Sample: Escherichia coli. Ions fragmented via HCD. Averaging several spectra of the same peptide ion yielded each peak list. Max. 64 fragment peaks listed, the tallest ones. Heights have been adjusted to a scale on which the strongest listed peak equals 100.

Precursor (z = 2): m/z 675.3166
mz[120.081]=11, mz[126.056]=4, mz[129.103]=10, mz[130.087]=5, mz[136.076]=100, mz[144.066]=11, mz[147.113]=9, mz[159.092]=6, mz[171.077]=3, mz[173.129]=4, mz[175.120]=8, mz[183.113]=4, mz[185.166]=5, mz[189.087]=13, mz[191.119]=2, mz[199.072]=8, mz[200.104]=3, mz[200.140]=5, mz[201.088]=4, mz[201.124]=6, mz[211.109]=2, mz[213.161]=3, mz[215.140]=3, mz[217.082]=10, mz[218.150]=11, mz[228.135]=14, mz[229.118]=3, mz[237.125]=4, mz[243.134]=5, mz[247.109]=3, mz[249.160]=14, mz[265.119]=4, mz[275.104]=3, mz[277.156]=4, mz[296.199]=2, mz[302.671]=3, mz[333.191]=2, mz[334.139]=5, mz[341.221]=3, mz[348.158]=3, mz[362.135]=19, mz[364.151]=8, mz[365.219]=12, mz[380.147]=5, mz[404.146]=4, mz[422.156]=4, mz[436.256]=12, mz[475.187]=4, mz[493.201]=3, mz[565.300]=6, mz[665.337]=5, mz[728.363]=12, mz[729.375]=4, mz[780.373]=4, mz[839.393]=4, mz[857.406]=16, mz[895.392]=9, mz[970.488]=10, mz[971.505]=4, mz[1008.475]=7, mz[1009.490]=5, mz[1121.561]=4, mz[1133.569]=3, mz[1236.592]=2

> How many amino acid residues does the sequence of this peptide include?
The peptide is 11 residues long.

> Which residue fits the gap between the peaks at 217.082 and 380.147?
The two peaks differ by 163.065; this matches tyrosine (Y), residue mass 163.063.

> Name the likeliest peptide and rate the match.
DTYLEYEAFAK
Match probability: 99%

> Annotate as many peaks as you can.
imm(F) 120.081, y(1)-H2O 129.103, y(1)-NH3 130.087, imm(Y) 136.076, y(1) 147.113, a(2) 189.087, b(2)-H2O 199.072, y(2)-H2O 200.140, int. EA 201.088, y(2)-NH3 201.124, int. LE-CO 215.140, b(2) 217.082, y(2) 218.150, int. TY-CO 237.125, int. LE 243.134, int. TY-H2O 247.109, int. YL-CO 249.160, int. TY 265.119, int. YL 277.156, int. EAF 348.158, b(3)-H2O 362.135, int. YEA 364.151, y(3) 365.219, b(3) 380.147, int. EYE-H2O 404.146, int. EYE 422.156, y(4) 436.256, int. EYEA 493.201, y(5) 565.300, y(6) 728.363, y(6) M+1 729.375, y(7)-H2O 839.393, y(7) 857.406, y(8) 970.488, y(8) M+1 971.505